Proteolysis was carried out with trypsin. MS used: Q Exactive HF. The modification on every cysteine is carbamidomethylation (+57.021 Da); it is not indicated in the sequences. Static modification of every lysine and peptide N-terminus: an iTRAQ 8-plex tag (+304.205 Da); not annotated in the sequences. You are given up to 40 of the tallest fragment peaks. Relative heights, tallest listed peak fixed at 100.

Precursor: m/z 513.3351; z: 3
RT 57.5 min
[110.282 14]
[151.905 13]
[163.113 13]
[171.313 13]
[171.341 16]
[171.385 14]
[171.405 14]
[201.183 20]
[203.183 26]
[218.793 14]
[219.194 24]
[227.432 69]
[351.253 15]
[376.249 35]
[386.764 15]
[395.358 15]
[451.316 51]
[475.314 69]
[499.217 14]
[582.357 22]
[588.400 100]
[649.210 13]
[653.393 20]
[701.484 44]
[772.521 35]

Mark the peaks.
451.316 [y1 +K]; 582.357 [y2 +M]; 653.393 [y3 +A]; 376.249 [b1 +A]; 475.314 [b2 +V]; 588.400 [b3 +L]; 701.484 [b4 +L]; 772.521 [b5 +A]

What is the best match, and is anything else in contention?
AVLLALAMK
Estimated confidence: confident, 99%
Could also be: none found

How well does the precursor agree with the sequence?
Against the calculated m/z of 513.3368, the error is -3.4 ppm.

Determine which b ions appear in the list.
b1, b2, b3, b4 and b5.